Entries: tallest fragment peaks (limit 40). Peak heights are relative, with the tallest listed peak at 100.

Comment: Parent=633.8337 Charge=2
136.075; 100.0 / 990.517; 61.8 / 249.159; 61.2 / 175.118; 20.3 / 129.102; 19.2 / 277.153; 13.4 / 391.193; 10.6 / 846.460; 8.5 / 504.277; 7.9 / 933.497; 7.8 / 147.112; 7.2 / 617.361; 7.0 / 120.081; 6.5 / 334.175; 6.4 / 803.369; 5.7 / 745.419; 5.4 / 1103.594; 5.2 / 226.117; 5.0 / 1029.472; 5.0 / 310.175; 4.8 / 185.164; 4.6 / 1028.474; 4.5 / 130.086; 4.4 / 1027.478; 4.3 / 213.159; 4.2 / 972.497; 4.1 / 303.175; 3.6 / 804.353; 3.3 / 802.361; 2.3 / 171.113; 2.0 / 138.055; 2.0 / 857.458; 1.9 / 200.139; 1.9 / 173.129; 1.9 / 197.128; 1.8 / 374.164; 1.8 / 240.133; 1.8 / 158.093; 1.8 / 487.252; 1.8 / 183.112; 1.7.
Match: YLGSTQLLSER (confident, 99%)
Modifications: none | Theoretical neutral mass: 1265.6616 Da | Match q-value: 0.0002 | Neutral mass: 1265.653 Da
Explained peaks: 136.075 [imm Y], 158.093 [y1-NH3], 171.113 [LG internal], 175.118 [y1], 249.159 [a2], 277.153 [b2], 334.175 [b3], 374.164 [y3-NH3], 391.193 [y3], 487.252 [y4-NH3], 504.277 [y4], 617.361 [y5], 745.419 [y6], 846.460 [y7], 933.497 [y8], 972.497 [y9-H2O], 990.517 [y9], 1103.594 [y10]

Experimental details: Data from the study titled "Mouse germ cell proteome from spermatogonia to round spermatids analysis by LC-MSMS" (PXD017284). The biological material was derived from Mus musculus. Sample details: material: male germ cells; fraction: fraction 3. Digested with trypsin. The peptide ions were fragmented by HCD; the mass spectrometer was Q Exactive HF.